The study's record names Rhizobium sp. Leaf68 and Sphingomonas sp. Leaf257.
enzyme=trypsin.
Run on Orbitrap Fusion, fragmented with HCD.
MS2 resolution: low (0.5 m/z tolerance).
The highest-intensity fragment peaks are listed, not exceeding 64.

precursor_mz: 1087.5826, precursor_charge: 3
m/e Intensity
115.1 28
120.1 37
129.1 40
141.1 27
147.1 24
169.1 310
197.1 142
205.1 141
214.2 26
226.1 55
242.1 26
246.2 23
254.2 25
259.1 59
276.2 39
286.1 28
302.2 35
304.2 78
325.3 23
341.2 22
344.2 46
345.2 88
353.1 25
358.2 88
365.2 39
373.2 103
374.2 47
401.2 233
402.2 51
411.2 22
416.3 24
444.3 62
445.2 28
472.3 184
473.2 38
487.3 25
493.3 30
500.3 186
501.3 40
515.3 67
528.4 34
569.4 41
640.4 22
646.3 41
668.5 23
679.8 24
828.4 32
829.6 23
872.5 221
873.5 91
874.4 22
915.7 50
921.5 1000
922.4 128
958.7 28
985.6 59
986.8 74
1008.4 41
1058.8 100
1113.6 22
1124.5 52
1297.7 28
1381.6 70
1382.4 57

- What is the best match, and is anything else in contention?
  FGVPVPAGFAAMTVEEAVEASSKLPGPLYVVK
Confidence in the match: 0.99
Next best: none found

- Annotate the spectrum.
  y27^3+ = 921.5; b4 = 401.2; y8 = 872.5; b5 = 500.3; a5 or b10^2+ = 472.3; b2 = 205.1; a4 = 373.2; y20^2+ = 1058.8; y8 13C = 873.5; y3 = 345.2; b3 = 304.2; y9 = 985.6; b4 13C = 402.2; a6 = 569.4; y1-H2O = 129.1; b5 13C = 501.3; a3 = 276.2; y9^2+ = 493.3; y18^2+ = 958.7; b3-H2O = 286.1; y1 = 147.1; b7 = 668.5; y2 = 246.2; y10 = 1113.6; a7 = 640.4

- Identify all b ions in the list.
  b2, b3, b4, b5 and b7.